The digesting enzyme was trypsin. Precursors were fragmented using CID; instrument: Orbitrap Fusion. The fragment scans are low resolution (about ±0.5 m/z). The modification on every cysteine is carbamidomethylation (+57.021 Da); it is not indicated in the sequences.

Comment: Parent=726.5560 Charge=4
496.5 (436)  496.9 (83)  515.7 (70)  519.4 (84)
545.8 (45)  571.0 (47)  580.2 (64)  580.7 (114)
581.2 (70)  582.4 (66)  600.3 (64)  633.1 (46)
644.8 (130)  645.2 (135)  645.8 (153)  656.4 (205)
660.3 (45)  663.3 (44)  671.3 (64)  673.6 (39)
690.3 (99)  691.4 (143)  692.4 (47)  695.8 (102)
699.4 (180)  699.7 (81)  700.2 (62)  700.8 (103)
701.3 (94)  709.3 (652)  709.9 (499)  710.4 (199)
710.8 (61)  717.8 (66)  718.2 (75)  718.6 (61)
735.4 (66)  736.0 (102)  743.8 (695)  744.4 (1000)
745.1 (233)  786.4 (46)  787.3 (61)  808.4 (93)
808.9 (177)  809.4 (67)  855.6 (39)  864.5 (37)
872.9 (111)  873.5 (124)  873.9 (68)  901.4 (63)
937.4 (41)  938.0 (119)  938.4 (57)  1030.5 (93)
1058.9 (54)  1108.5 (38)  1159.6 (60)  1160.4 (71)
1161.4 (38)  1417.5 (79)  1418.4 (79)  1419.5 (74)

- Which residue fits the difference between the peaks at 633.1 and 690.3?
  Subtraction gives 57.2, which matches the residue mass of glycine (G) (57.0).

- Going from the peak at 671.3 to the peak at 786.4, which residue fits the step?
  The distance between the peaks is 115.1, which fits the residue mass of aspartate (D), 115.0.

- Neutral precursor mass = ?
  2902.195 Da, which is the difference m/z − 1.00728 multiplied by 4.

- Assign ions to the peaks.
  y15^2 at 743.8 | b12^2 at 709.3 | y15^3 at 496.5 | y21^3 at 745.1 | b11^2 at 645.2 | b10^2 at 580.7 | y17^2 at 872.9 | y14^2 at 695.8 | y7 at 690.3 | b9 at 1030.5 | y16^2 at 808.4 | y5 at 519.4 | b12+i at 1418.4 | b12 at 1417.5 | b9^2 at 515.7 | b5 at 600.3 | b6 at 671.3 | b8 at 901.4 | b10 at 1159.6 | b7 at 786.4 | y6 at 633.1 | y18^2 at 937.4

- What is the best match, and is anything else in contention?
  {"RGEQEADDEEEEPANDDKGVGNGESAR": "99%"}

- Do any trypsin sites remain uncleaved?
  Cleavage was missed after R1 and K18, for a total of 2.

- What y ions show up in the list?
  y5, y6, y7, y14, y15, y16, y17, y18 and y21.